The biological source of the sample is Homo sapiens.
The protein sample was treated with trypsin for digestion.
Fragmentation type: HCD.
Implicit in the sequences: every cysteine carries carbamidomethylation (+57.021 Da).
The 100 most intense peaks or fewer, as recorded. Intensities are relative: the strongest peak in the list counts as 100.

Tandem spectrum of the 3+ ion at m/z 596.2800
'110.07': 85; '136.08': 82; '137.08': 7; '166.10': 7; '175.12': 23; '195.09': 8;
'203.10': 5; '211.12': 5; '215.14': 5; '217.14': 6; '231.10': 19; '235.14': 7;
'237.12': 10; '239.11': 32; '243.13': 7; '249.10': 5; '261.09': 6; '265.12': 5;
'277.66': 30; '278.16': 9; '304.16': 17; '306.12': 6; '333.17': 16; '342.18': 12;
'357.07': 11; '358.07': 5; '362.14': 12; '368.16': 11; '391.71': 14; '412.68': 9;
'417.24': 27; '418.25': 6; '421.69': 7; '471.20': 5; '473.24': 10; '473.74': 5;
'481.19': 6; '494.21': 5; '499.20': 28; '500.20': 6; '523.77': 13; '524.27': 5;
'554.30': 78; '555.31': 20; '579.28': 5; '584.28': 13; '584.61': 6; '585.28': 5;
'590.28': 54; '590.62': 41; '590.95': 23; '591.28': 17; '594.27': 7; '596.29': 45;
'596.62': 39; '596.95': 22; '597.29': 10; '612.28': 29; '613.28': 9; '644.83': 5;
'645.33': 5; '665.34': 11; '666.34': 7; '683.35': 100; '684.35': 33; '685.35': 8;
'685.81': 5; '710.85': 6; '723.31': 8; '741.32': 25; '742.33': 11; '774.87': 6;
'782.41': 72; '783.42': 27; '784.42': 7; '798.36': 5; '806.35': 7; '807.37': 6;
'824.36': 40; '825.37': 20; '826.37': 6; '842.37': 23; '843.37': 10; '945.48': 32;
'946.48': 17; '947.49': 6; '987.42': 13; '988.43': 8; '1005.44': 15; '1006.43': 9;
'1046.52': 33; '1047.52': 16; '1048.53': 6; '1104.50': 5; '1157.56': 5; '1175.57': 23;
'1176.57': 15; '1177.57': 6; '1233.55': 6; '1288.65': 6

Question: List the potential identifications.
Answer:
  HTEMIQ[Deamidated]TYVEHIER | 90%

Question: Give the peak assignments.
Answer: {"110.07": "Imm-H", "136.08": "Imm-Y", "137.08": "Imm-Y isotope", "175.12": "y1", "203.10": "internal TE-CO", "211.12": "a2", "215.14": "internal IQ[Deamidated]-CO", "231.10": "internal TE", "237.12": "internal TY-CO", "239.11": "b2", "243.13": "internal IQ[Deamidated]", "261.09": "internal EM", "265.12": "internal TY", "277.66": "y4^2+", "278.16": "y4^2+ isotope", "304.16": "y2", "333.17": "y5-H2O^2+", "342.18": "y5^2+", "362.14": "internal TEM", "368.16": "b3", "391.71": "y6^2+", "412.68": "b7-H2O^2+", "417.24": "y3", "418.25": "y3 isotope", "421.69": "b7^2+", "471.20": "a4", "473.24": "y7^2+", "473.74": "y7^2+ isotope", "481.19": "b4-H2O", "494.21": "b8-H2O^2+", "499.20": "b4", "500.20": "b4 isotope", "523.77": "y8^2+", "524.27": "y8^2+ isotope", "554.30": "y4", "555.31": "y4 isotope", "579.28": "y9-H2O^2+", "584.28": "a5", "585.28": "a5 isotope", "590.28": "parent-H2O^3+", "590.62": "parent-H2O^3+ isotope", "590.95": "parent-H2O^3+ 2nd isotope", "591.28": "parent-H2O^3+ 3rd isotope", "594.27": "b5-H2O", "596.29": "parent^3+", "596.62": "parent^3+ isotope", "596.95": "parent^3+ 2nd isotope", "597.29": "parent^3+ 3rd isotope", "612.28": "b5", "613.28": "b5 isotope", "644.83": "y10^2+", "645.33": "y10^2+ isotope", "665.34": "y5-H2O", "666.34": "y5-H2O isotope", "683.35": "y5", "684.35": "y5 isotope", "685.35": "y5 2nd isotope", "685.81": "b11^2+", "723.31": "b6-H2O", "741.32": "b6", "742.33": "b6 isotope", "774.87": "y12^2+", "782.41": "y6", "783.42": "y6 isotope", "784.42": "y6 2nd isotope", "798.36": "b13-NH3^2+", "824.36": "b7-H2O", "825.37": "b7-H2O isotope", "826.37": "b7-H2O 2nd isotope", "842.37": "b7", "843.37": "b7 isotope", "945.48": "y7", "946.48": "y7 isotope", "947.49": "y7 2nd isotope", "987.42": "b8-H2O", "988.43": "b8-H2O isotope", "1005.44": "b8", "1006.43": "b8 isotope", "1046.52": "y8", "1047.52": "y8 isotope", "1048.53": "y8 2nd isotope", "1104.50": "b9", "1157.56": "y9-H2O", "1175.57": "y9", "1176.57": "y9 isotope", "1177.57": "y9 2nd isotope", "1233.55": "b10", "1288.65": "y10"}

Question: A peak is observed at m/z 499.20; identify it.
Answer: m/z 499.20 is assigned as b4, that is, the first 4 residues (HTEM), charge 1+.

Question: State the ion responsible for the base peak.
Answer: The ion y5 gives the peak at m/z 683.35; it corresponds to the last 5 residues (EHIER), charge 1+.

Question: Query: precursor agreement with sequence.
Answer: The m/z calculates to 596.2858, so the error is -9.7 ppm.

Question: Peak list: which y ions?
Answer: y1, y2, y3, y4, y5, y6, y7, y8, y9, y10 and y12.